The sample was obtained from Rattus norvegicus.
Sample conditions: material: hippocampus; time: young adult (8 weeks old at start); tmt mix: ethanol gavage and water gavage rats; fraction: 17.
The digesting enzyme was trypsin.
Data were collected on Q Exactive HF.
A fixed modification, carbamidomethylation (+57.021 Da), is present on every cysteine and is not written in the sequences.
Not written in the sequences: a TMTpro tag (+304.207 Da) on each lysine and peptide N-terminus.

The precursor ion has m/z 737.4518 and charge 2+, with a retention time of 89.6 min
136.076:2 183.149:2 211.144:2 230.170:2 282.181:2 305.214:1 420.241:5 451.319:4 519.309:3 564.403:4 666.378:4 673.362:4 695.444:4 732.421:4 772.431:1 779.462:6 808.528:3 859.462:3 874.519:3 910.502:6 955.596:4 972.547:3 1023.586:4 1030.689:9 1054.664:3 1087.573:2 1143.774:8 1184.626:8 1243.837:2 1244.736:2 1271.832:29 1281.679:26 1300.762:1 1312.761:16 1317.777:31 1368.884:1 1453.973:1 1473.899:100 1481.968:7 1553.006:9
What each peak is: 305.214 = whole tag; 420.241 = b1; 451.319 = y1; 519.309 = b2; 564.403 = y2; 666.378 = b3; 695.444 = y3; 779.462 = b4; 808.528 = y4; 910.502 = b5; 955.596 = y5; 1023.586 = b6; 1054.664 = y6; 1473.899 = parent
Best hit: DVFLMLK, almost certain
PTMs: only the fixed ones | Chemical formula: C57[13C]14H118N10[15N]4O16S | Calculated monoisotopic mass: 1472.8922 Da | Mass error: -2.1 ppm | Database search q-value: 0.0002 | Neutral mass: 1472.889 Da | Order not fixed by the main ion series: none